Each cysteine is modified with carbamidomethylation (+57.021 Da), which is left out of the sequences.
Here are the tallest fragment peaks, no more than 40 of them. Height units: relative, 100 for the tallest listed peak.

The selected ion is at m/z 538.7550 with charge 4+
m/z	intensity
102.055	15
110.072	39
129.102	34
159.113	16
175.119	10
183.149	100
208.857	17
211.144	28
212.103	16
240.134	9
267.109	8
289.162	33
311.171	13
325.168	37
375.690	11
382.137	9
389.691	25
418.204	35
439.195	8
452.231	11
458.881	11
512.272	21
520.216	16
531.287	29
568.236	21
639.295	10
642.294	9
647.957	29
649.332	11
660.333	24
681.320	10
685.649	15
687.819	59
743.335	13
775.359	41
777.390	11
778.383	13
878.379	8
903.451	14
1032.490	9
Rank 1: PLSVDHEPNMEKDEIENR 0.99
PTMs: none | Calculated monoisotopic mass: 2150.9902 Da | Precursor error: +0.3 ppm | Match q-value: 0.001 | Order not shown by the fragments: S3-V4, N9-M10
Fragment assignments:
m/z 102.055: imm(E)
m/z 110.072: imm(H)
m/z 175.119: y1
m/z 183.149: a2
m/z 211.144: b2
m/z 212.103: int PN
m/z 267.109: int HE
m/z 289.162: y2
m/z 325.168: b6++
m/z 382.137: int DHE
m/z 389.691: b7++
m/z 418.204: y3
m/z 439.195: int SVDH
m/z 452.231: y7++
m/z 458.881: y11+++
m/z 512.272: b5
m/z 531.287: y4
m/z 639.295: y10++
m/z 647.957: y16+++
m/z 649.332: b6
m/z 660.333: y5
m/z 685.649: y17+++
m/z 687.819: y11++
m/z 743.335: y12-H2O++
m/z 775.359: y6
m/z 778.383: b7
m/z 878.379: y14++
m/z 903.451: y7
m/z 1032.490: y8

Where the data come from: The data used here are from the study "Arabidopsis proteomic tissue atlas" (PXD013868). The specimen is from Arabidopsis thaliana. Sample details: strain: Columbia-0; genotype: wild type. The digest was prepared with trypsin. How were the spectra acquired? On Q Exactive HF, using HCD.